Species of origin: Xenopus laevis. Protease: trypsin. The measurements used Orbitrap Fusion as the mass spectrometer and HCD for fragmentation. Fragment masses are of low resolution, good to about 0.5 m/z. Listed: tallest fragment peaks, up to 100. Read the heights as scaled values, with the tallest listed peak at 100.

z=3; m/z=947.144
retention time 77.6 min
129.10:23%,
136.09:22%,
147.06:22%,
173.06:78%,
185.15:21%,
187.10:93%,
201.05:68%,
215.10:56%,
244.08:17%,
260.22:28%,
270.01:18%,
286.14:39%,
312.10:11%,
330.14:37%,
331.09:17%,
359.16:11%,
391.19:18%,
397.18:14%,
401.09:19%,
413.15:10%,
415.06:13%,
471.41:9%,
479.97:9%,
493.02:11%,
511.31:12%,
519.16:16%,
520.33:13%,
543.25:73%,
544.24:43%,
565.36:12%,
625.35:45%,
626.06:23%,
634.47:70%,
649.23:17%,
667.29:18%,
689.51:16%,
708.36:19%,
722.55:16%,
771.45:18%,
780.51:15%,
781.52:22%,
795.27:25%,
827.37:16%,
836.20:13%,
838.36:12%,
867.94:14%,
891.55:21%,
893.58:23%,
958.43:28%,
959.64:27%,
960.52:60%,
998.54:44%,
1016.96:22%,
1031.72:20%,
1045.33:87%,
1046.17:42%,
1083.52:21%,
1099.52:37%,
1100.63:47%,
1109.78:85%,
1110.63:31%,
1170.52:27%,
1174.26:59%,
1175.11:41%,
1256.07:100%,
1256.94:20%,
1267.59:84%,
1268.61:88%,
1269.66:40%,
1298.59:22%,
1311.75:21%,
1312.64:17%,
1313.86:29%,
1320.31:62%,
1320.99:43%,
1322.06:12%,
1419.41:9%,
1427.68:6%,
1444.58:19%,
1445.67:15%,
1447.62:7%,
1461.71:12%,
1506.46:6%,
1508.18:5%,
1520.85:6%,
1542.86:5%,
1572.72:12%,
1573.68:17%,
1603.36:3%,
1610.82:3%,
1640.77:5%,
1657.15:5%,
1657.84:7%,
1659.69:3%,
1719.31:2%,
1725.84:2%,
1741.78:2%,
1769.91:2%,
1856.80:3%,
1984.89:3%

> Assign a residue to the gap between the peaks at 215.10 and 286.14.
The separation is 71.04, consistent with alanine (A) at residue mass 71.04.

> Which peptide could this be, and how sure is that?
TLAEEAYFEKDFQPATGNGNLPSVLK (prob. 99%)

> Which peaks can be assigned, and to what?
y1 (147.06), y2 (260.22), y3 (359.16), y5 (543.25), y8 (827.37), y9^2+ (471.41), y10 (998.54), y11 (1099.52), y12 (1170.52), y13 (1267.59), y13^2+ (634.47), y15 (1542.86), y16 (1657.84), y17^2+ (893.58), y18^2+ (958.43), y19^2+ (1031.72), b2 (215.10), b3 (286.14), b4 (415.06), b11^2+ (649.23), b12 (1444.58), b13 (1572.72), y1-H2O (129.10), y13-H2O^2+ (625.35), y14-H2O^2+ (689.51), y16-NH3 (1640.77), y23-H2O^2+ (1268.61), b4-H2O (397.18), b12-NH3 (1427.68), b20-H2O^2+ (1083.52), a2 (187.10), a18 (1984.89), imm Y (136.09), b12 13C (1445.67)

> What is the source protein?
DNA mismatch repair protein (msh6.L, Q5FWN5), residues 615 to 640 (shared; other genes: 1).